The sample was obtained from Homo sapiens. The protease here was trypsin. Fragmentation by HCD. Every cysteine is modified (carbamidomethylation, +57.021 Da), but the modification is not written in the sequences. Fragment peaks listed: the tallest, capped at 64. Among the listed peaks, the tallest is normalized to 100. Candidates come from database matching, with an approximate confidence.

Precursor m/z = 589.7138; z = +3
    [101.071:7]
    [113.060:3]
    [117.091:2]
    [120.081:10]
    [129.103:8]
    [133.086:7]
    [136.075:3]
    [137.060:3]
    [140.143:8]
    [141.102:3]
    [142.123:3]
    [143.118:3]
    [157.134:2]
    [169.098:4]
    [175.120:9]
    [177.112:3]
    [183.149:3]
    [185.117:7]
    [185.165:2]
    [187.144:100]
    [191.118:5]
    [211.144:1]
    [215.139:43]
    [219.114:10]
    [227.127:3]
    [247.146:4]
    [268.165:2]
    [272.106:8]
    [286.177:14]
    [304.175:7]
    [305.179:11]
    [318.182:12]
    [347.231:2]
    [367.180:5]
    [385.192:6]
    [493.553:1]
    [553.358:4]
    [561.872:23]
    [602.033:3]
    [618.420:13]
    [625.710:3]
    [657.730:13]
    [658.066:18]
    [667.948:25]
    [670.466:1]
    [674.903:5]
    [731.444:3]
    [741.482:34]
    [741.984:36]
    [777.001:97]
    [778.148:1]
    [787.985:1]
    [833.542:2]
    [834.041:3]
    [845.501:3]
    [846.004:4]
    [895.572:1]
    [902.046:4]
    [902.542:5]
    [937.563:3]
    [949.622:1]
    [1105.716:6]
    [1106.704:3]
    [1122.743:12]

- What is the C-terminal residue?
  Arginine [R].

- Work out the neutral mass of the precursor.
  With 1.00728 as the proton mass, (m/z − 1.00728) × 3 = 1766.120 Da.

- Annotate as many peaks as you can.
  120.081  imm. F
175.120  y1
183.149  IP-CO internal
187.144  a2
191.118  AF-CO internal
211.144  IP internal
215.139  b2
219.114  AF internal
247.146  FV internal
268.165  b3-H2O
286.177  b3
318.182  AFV internal
553.358  y9-NH3 2+
561.872  y9 2+
618.420  y10 2+
667.948  y11 2+
670.466  y5
741.482  y12 2+
741.984  y12 2+ isotope
777.001  y13 2+
833.542  y14 2+
834.041  y14 2+ isotope
895.572  y7-NH3
1105.716  y9-NH3
1122.743  y9

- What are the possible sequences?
  TLAFVIPILEILLRR (prob. 99%)

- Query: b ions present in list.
  b2 and b3.

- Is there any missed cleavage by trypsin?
  Uncut after R14; total 1.

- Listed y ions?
  y1, y5, y9, y10, y11, y12, y13 and y14.